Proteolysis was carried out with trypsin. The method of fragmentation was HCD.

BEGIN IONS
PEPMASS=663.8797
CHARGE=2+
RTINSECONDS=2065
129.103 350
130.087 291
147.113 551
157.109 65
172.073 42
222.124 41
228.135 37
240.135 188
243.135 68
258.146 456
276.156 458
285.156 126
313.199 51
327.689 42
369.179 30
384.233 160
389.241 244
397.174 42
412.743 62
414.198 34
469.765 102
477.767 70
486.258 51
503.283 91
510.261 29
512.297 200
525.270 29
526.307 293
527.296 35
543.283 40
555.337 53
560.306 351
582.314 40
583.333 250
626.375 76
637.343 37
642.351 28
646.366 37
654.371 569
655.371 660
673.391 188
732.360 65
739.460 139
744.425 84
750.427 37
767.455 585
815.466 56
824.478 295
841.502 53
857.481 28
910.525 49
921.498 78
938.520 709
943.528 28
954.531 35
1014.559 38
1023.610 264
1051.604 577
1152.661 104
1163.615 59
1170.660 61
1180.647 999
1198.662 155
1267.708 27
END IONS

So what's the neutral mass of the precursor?
Using (m/z − 1.00728) × 2, the mass is 1325.745 Da.

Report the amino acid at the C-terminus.
Lysine (K)

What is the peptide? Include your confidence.
RGVAQAALGNLEK
Conf.: near certain
Also possible: none

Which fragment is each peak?
y1 +K 147.113 | y2 +E 276.156 | y3 +L 389.241 | y4 +N 503.283 | y5 +G 560.306 | y6 +L 673.391 | y7 +A 744.425 | y8 +A 815.466 | y9 +Q 943.528 | y10 +A 1014.559 | y12 +GV 1170.660 | b3 +RGV 313.199 | b4 +A 384.233 | b5 +Q 512.297 | b6 +A 583.333 | b7 +A 654.371 | b7(2+) 327.689 | b8 +L 767.455 | b9 +G 824.478 | b9(2+) 412.743 | b10 +N 938.520 | b10(2+) 469.765 | b11 +L 1051.604 | b11(2+) 526.307 | b12 +E 1180.647 | y1-H2O 129.103 | y1-NH3 130.087 | y2-H2O 258.146 | y4-NH3 486.258 | y5-NH3 543.283 | b7-NH3 637.343 | b8-NH3 750.427 | b10-NH3 921.498 | b12-NH3 1163.615 | b12-NH3(2+) 582.314 | a6 555.337 | a7 626.375 | a8 739.460 | a10 910.525 | a11 1023.610 | p-NH3(2+) 655.371 | internal-GN 172.073 | internal-NL 228.135 | internal-LE 243.135 | internal-LGN 285.156 | internal-GNLE 414.198